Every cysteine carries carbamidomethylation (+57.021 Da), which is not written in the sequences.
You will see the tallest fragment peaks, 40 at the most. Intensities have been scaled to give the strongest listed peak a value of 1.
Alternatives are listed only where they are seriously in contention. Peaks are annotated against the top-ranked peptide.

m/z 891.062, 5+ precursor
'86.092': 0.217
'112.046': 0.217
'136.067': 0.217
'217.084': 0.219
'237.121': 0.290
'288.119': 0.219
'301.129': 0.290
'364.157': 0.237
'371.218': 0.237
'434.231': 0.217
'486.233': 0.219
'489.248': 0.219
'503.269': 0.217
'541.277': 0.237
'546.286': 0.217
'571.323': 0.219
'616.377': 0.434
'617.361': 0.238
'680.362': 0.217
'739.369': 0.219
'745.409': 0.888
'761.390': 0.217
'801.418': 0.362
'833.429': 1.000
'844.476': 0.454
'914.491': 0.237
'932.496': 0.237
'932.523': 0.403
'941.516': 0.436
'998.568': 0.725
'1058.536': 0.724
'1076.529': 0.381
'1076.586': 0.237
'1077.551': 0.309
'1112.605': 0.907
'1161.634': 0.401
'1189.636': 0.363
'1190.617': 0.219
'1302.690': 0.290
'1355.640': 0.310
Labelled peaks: y5 616.377; y6 745.409; y7 844.476; y8 941.516; y9 998.568; y10 1112.605; b7 833.429; b8 932.496; b10 1076.529; b11 1189.636; b12 1302.690; y21-H2O^2 1190.617; b8-H2O 914.491; b10-H2O 1058.536; a11 1161.634; int. SE 217.084
Assignment: FRELASEVGSLLTYEATADLETEKVTIEGWNGPVEIDQIK (0.90)
Calculated mass: 4450.2432 Da
Share of listed intensity explained: 57%
From protein: Uracil phosphoribosyltransferase (upp, P0A8F2)
Position in protein: 28-67
Species: Escherichia coli
Residues the ladder does not order: F1-E7, G9-S10, T13-W30, I36-K40

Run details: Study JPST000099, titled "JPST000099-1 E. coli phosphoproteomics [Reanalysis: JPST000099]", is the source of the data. Sample species: Escherichia coli. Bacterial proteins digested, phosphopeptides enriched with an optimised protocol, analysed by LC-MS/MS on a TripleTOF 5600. Experimental condition: extract: phosphopeptide enrichment. The enzyme used for digestion was trypsin. Mass spectrometer: TripleTOF 5600.